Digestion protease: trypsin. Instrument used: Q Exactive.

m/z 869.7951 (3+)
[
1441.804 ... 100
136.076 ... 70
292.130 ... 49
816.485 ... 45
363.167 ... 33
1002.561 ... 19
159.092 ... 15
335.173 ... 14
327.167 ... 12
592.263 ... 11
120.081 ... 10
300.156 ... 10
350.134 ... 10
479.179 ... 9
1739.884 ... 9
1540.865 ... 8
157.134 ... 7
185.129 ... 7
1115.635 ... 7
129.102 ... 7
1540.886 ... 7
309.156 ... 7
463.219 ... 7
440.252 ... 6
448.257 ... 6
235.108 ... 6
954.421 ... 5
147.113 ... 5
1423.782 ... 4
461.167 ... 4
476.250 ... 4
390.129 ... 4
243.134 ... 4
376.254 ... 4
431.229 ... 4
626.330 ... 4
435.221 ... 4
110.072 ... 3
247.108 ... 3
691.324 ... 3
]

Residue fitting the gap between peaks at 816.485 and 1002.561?
Between the peaks lies a gap of 186.076, matching tryptophan (W), for which the residue mass is 186.079.

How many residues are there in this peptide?
Peptide length = 23 residues.

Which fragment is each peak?
129.102	y1-H2O
136.076	imm(Y)
147.113	y1
157.134	int AI-CO
159.092	imm(W)
185.129	int AI
235.108	int YA
243.134	int IE
292.130	b3
300.156	int DAI
309.156	int PTQ-H2O
327.167	int PTQ
335.173	a4
350.134	int YDA
363.167	b4
376.254	y3
440.252	int PTQL
448.257	a5
463.219	int YDAI
476.250	b5
479.179	int EYDA
626.330	int PTQLW
816.485	y7
954.421	b9
1002.561	y8
1423.782	y12-H2O
1441.804	y12
1540.865	y13

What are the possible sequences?
AGYAIEYDAIVPTQLWPTLETKK, 0.99

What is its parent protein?
tRNA uridine 5-carboxymethylaminomethyl modification enzyme MnmG (mnmG, P25812), residues 339 to 361.

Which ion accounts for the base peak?
The ion at m/z 1441.804 is y12, corresponding to the last 12 residues (PTQLWPTLETKK), charge 1+.